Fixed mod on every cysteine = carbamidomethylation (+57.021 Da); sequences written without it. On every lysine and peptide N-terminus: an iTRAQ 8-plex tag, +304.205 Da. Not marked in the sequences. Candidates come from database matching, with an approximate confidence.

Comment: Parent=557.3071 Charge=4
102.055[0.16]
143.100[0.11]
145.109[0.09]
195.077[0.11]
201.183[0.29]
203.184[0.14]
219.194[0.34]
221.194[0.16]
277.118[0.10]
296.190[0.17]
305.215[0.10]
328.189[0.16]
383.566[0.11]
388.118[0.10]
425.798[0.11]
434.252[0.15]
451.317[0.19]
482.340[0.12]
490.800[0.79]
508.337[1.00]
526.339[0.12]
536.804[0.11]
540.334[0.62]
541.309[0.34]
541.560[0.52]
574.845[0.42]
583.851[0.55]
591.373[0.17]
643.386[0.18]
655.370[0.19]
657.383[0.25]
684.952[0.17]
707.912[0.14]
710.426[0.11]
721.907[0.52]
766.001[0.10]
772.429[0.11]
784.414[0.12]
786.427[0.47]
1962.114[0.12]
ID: EGGKVSFEEM(ox)GK (prob. 0.99)
Elemental formula: C76[13C]21H160N23[15N]3O30S | Precursor mass error: -6.1 ppm | Bonds covered: 9 of 11 | Order taken from the database: G2-K4
Peak identities: 102.055 is Imm-E, 277.118 is int FE, 296.190 is y3-CH4SO 2+, 305.215 is intact tag, 328.189 is y3 2+, 434.252 is b1, 451.317 is y1, 490.800 is b4 2+, 508.337 is y2, 540.334 is b5 2+, 541.309 is p-CH4SO 4+, 541.560 is p-CH4SO 4+ 13C, 574.845 is b6-H2O 2+, 583.851 is b6 2+, 591.373 is y3-CH4SO, 655.370 is y3, 657.383 is b7 2+, 721.907 is b8 2+, 784.414 is y4, 786.427 is b9 2+

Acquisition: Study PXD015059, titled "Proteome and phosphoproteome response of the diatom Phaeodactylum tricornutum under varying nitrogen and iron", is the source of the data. Species of origin: Phaeodactylum tricornutum. Experimental condition: material: cells; fraction: fraction 4. Measured on LTQ Orbitrap Velos.